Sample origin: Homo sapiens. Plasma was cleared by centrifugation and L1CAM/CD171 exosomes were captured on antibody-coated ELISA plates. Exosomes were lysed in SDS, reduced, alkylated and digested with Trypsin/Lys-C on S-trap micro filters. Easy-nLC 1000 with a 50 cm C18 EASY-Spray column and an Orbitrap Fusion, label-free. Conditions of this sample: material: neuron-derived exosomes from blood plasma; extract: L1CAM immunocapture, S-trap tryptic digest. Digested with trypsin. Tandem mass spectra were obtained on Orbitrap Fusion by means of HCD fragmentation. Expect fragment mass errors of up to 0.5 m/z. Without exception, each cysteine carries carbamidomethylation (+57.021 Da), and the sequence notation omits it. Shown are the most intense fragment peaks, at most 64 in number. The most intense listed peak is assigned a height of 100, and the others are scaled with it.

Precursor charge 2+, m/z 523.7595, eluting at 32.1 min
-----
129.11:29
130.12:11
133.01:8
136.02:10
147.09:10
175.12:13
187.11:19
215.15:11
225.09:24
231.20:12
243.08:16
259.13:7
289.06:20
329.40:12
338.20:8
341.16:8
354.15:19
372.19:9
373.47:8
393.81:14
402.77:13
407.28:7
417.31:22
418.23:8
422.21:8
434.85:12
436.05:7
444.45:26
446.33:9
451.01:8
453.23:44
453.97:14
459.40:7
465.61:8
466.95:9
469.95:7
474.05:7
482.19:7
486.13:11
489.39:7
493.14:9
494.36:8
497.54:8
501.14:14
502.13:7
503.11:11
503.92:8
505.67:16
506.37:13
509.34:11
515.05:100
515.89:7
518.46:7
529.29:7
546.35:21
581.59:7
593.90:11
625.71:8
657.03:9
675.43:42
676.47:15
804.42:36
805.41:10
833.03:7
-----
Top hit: EIEEEKNR [0.45] or EEIEEKNR [0.30] or something unlisted [0.25]
The peaks leave doubt about the order of one residue pair.
Interpreted peaks for the first candidate:
175.12: y1
215.15: a2
225.09: b2-H2O
243.08: b2
289.06: y2
338.20: y5^2
354.15: b3-H2O
372.19: b3
402.77: y6^2
417.31: y3
418.23: y3 iso1
459.40: y7^2
501.14: b4
515.05: precursor-H2O^2
529.29: y4-NH3
546.35: y4
675.43: y5
676.47: y5 iso1
804.42: y6
805.41: y6 iso1